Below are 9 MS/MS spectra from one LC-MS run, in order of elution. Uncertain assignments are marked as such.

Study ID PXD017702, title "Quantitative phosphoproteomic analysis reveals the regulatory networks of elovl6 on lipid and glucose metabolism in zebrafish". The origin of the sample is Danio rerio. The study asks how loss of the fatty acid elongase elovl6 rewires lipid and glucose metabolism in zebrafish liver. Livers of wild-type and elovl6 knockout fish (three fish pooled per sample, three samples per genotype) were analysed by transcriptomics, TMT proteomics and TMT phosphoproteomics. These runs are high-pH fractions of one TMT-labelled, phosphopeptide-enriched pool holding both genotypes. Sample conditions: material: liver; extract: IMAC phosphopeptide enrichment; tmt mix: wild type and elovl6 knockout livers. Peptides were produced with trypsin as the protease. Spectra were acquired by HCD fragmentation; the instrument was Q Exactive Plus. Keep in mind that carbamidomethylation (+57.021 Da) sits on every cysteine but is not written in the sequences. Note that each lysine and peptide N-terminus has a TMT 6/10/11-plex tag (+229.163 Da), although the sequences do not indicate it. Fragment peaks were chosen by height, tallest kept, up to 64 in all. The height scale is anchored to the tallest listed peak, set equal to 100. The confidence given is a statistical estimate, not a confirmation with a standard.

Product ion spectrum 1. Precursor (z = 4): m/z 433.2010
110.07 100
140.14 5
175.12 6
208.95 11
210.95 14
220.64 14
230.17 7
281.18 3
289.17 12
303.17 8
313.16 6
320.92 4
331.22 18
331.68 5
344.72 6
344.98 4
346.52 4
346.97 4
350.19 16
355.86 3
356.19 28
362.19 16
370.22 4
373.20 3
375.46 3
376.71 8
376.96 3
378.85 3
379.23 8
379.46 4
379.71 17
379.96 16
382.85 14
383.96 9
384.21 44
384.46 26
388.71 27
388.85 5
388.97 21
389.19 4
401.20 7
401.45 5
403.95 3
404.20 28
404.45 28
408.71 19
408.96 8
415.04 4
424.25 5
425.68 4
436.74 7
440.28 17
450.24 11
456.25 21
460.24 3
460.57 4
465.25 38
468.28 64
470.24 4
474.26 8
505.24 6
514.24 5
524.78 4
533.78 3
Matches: {"THHGDS[+79.9663]KS[+79.9663]SR": "40%", "THHGDS[+79.9663]KSS[+79.9663]R": "25%", "THHGDSKS[+79.9663]S[+79.9663]R": "5%", "another sequence or form": "30%"}
Same sequence; the site is what is uncertain.
Neutral mass: 1728.775 Da
Peak identities for the first candidate:
* 110.07 = imm(H)
* 468.28 = b2
* 408.71 = parent-H3PO4++++
* 331.22 = b1
* 440.28 = a2
* 408.96 = parent-H3PO4++++ 13C
* 303.17 = b3++
* 230.17 = whole tag
* 344.72 = y4-H3PO4++
* 175.12 = y1
* 514.24 = y7-H3PO4++
* 331.68 = b4++
* 389.19 = b5++

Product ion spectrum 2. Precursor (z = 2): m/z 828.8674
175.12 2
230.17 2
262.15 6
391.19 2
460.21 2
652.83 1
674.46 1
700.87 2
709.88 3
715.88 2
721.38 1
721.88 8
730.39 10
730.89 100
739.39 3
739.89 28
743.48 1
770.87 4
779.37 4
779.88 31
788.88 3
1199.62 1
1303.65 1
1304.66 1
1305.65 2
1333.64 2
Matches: {"SKS[+79.9663]EES[+79.9663]ESR": "90%", "S[+79.9663]KSEES[+79.9663]ESR": "5%"}
Same sequence; the site is what is uncertain.
Mods: phosphorylation on S3 and phosphorylation on S6
Error: -0.5 ppm
Intensity explained: 21%
Neutral mass: 1655.720 Da
Order taken from the database: S1-K2, S3-S6
Peak identities for the first candidate:
* 779.88 = parent-H3PO4++
* 262.15 = y2
* 460.21 = y4-H3PO4
* 175.12 = y1
* 391.19 = y3
* 230.17 = whole tag
* 743.48 = b3-H3PO4
* 674.46 = b2

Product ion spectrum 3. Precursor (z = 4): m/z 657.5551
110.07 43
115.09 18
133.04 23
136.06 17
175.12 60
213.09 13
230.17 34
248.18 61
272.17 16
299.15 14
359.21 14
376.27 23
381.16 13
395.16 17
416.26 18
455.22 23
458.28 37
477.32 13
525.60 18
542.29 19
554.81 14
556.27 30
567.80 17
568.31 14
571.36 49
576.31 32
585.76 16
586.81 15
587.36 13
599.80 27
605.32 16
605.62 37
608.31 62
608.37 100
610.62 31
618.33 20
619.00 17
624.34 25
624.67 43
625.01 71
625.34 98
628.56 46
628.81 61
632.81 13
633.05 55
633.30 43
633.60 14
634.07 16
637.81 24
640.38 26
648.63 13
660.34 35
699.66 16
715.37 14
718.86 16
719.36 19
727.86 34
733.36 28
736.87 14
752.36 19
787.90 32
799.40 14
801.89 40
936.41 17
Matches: {"EVLSPCCPHRHPDES[+79.9663]TLQR": "60%", "EVLSPCCPHRHPDEST[+79.9663]LQR": "30%"}
Same sequence; the site is what is uncertain.
Neutral mass: 2626.191 Da
Peak identities for the first candidate:
* 175.12 = y1
* 633.05 = parent-H3PO4++++
* 571.36 = b3
* 633.30 = parent-H3PO4++++ 13C
* 110.07 = imm(H)
* 801.89 = b11++
* 605.62 = b13+++
* 458.28 = b2
* 727.86 = y12-H3PO4++
* 230.17 = whole tag
* 733.36 = b10++
* 640.38 = b4-H2O
* 133.04 = imm(C(cam))
* 416.26 = y3
* 936.41 = y15-H3PO4++
* 715.37 = y6-H3PO4
* 359.21 = b1
* 648.63 = b14+++

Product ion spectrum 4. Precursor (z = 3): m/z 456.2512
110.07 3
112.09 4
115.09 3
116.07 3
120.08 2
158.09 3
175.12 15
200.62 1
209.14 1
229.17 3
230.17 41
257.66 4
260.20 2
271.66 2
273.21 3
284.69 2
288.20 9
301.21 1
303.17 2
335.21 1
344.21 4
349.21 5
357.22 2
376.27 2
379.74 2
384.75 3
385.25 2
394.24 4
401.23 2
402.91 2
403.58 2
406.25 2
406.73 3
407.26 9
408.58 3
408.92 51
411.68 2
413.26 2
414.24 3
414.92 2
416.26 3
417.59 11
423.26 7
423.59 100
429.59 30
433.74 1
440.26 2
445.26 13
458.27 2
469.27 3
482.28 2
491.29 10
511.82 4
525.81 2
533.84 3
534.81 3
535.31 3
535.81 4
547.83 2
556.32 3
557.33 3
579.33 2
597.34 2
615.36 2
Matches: {"NTPLRTS[+79.9663]IR": "60%", "another sequence or form": "40%"}
Neutral mass: 1365.732 Da
Peak identities:
* 423.59 = parent-H3PO4+++
* 230.17 = whole tag
* 175.12 = y1
* 445.26 = b2
* 491.29 = b7-H3PO4++
* 288.20 = y2
* 112.09 = imm(R-NH3)
* 344.21 = b1
* 158.09 = y1-NH3
* 547.83 = b8-H3PO4++
* 406.25 = b5++
* 357.22 = y3-H3PO4
* 458.27 = y4-H3PO4

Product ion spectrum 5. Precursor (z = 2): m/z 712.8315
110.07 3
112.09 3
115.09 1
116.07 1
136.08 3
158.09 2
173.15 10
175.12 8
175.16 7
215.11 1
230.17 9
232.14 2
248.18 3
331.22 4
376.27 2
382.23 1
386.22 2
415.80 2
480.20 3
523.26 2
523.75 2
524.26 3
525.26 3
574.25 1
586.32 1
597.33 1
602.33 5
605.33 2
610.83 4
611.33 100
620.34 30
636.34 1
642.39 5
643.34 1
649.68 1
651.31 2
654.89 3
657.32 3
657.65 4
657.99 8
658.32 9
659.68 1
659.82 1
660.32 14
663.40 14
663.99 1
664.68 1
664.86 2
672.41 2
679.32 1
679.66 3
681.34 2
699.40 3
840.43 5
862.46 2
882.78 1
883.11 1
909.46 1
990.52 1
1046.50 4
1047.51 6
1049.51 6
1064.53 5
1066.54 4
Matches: unidentified
Neutral mass: 1423.648 Da

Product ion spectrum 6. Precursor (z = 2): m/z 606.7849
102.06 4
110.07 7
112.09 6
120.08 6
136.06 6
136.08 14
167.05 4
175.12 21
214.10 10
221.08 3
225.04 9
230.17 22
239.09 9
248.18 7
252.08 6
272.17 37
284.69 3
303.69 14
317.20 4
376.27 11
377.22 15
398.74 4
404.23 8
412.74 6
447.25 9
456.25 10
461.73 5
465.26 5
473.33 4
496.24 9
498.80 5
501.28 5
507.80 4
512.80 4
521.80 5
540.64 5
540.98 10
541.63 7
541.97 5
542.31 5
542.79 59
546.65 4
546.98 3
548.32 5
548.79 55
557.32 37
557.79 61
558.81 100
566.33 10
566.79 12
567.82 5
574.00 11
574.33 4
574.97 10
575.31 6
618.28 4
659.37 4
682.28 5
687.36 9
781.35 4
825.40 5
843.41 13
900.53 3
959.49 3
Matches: {"SSPWSS[+79.9663]PR": "75%", "another sequence or form": "25%"}
Neutral mass: 1211.555 Da
Peak identities:
* 557.79 = parent-H3PO4++
* 272.17 = y2
* 230.17 = whole tag
* 175.12 = y1
* 843.41 = b6-H3PO4
* 687.36 = b4
* 404.23 = b2
* 112.09 = imm(R-NH3)
* 501.28 = b3
* 317.20 = b1
* 659.37 = a4

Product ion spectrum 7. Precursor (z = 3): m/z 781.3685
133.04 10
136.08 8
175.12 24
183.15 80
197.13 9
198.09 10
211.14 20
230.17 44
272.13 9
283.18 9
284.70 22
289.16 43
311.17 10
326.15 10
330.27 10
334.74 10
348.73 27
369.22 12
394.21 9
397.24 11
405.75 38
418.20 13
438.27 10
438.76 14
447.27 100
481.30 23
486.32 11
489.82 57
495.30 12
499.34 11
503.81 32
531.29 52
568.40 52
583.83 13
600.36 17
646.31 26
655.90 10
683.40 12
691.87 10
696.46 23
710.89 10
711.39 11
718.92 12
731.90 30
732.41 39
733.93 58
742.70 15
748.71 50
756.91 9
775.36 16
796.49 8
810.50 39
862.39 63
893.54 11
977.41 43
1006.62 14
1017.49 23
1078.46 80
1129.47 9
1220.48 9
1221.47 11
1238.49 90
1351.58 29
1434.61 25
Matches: unknown
Neutral mass: 2341.084 Da

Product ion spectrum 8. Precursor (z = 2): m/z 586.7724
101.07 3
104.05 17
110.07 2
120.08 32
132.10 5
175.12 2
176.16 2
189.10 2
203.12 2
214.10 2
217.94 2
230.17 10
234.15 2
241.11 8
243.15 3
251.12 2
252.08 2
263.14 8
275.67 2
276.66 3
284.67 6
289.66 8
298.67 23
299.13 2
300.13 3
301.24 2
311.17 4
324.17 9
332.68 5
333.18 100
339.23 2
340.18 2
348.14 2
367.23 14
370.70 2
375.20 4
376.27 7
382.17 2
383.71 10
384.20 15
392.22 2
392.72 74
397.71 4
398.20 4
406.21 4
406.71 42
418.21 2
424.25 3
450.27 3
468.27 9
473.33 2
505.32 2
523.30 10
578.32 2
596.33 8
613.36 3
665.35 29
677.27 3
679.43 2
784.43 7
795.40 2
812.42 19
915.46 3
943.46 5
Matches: {"HTQS[+79.9663]FML": "90%"}
Mods: phosphorylation on S4
Error: +0.2 ppm
Intensity explained: 54%
Neutral mass: 1171.530 Da
Order taken from the database: none
Peak identities:
* 333.18 = b4-H3PO4++
* 406.71 = b5-H3PO4++
* 120.08 = imm(F)
* 665.35 = b4-H3PO4
* 812.42 = b5-H3PO4
* 104.05 = imm(M)
* 367.23 = b1
* 230.17 = whole tag
* 468.27 = b2
* 263.14 = y2
* 596.33 = b3
* 132.10 = y1
* 943.46 = b6-H3PO4
* 450.27 = b2-H2O
* 101.07 = imm(Q)
* 339.23 = a1
* 382.17 = b4++
* 578.32 = b3-H2O
* 110.07 = imm(H)

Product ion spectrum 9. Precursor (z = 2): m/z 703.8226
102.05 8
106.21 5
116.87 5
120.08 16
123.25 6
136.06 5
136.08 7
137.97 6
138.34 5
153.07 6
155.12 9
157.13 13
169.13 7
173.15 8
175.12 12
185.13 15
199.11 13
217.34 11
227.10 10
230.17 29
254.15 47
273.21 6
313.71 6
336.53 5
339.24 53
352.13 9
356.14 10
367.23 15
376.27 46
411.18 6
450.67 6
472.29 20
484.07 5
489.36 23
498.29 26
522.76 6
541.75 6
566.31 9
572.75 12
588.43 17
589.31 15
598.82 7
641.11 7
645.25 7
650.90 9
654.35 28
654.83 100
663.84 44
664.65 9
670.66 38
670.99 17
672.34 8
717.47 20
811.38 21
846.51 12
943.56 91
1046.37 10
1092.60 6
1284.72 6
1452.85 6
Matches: unassigned
Neutral mass: 1405.631 Da